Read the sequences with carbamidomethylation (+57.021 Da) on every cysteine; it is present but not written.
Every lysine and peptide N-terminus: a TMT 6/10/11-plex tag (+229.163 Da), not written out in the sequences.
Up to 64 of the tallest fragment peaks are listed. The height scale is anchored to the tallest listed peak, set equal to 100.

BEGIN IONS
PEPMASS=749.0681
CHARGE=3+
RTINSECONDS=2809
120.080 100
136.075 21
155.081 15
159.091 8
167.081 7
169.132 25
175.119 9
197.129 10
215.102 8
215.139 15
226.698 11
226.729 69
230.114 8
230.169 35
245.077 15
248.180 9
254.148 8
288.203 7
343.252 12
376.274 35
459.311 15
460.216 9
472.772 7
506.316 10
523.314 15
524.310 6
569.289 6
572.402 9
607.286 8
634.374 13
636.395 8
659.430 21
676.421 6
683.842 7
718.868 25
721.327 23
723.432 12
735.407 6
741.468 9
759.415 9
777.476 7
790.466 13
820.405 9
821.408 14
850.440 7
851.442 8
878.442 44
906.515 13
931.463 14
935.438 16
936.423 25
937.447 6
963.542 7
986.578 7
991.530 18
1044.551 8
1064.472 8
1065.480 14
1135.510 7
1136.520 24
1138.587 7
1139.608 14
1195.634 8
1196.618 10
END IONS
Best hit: IYQDEIFGPVMSLM[Oxidation]K (prob. 99%)
Molecular formula: C97[13C]8H167N19[15N]2O28S2; Precursor error: -5.1 ppm; Cleavages seen: 11 of 14; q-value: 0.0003
Peak assignments: 120.080 immonium F, 136.075 immonium Y, 230.169 tag ion, 254.148 internal GPV, 343.252 b1, 376.274 y1, 459.311 y2-CH4SO, 506.316 b2, 523.314 y2, 524.310 y2+i, 572.402 y3-CH4SO, 634.374 b3, 636.395 y3, 659.430 y4-CH4SO, 723.432 y4, 790.466 y5-CH4SO, 850.440 a5, 851.442 a5+i, 878.442 b5, 963.542 a6, 986.578 y7-CH4SO, 991.530 b6, 1138.587 b7, 1195.634 b8, 1196.618 b8+i

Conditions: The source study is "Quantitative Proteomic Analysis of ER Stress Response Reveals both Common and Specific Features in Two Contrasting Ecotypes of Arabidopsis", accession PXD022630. Species: Arabidopsis thaliana. Recorded for this sample: material: whole seedlings. Digestion of the proteins employed trypsin. Instrument: Q Exactive; fragmentation: HCD.